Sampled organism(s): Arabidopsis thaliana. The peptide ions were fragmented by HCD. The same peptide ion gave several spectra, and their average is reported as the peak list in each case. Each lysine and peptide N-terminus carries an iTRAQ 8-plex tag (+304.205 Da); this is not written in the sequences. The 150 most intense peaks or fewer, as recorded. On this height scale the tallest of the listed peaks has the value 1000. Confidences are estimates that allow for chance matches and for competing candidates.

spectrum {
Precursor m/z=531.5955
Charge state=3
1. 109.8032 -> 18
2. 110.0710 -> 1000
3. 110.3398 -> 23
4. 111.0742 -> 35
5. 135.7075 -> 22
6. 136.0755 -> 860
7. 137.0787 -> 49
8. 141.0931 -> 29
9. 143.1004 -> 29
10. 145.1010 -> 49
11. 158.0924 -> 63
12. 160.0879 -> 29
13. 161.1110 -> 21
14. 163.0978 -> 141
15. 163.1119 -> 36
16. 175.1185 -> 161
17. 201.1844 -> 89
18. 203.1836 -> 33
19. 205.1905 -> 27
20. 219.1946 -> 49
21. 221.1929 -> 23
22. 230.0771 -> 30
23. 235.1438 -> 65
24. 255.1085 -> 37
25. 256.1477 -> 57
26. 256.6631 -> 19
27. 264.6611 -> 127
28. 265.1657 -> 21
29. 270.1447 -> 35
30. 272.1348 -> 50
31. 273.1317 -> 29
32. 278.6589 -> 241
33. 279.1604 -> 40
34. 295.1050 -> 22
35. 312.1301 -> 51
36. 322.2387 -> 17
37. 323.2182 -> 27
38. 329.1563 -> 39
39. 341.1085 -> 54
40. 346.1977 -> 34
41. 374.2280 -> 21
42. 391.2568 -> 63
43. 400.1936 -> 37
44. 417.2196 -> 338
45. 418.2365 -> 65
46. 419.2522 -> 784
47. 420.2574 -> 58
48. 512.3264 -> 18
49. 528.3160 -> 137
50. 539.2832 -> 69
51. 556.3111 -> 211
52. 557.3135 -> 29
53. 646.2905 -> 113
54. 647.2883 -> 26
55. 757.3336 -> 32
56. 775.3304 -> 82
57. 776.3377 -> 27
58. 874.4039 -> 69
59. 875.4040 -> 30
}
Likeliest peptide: NHYVEGGDAGNR
Estimated probability: 99%
Chemical formula: C59[13C]7H101N22[15N]O23 | Calculated mass: 1591.7646 Da | Bond coverage: 7 of 11 | Order not shown by the fragments: G6-D8, A9-N11
Peaks accounted for: 110.0710: H immonium; 136.0755: Y immonium; 419.2522: b1; 417.2196: y4; 278.6589: b2²⁺; 556.3111: b2; 175.1185: y1; 528.3160: a2; 646.2905: y7; 775.3304: y8; 539.2832: b2-NH3; 874.4039: y9; 158.0924: y1-NH3; 391.2568: a1; 420.2574: b1 isotope; 272.1348: y2-NH3; 137.0787: Y immonium isotope; 279.1604: b2²⁺ isotope; 329.1563: y3-NH3; 400.1936: y4-NH3; 270.1447: b2-NH3²⁺; 111.0742: H immonium isotope; 757.3336: y8-H2O; 875.4040: y9 isotope; 230.0771: internal GGD; 557.3135: b2 isotope; 776.3377: y8 isotope; 647.2883: y7 isotope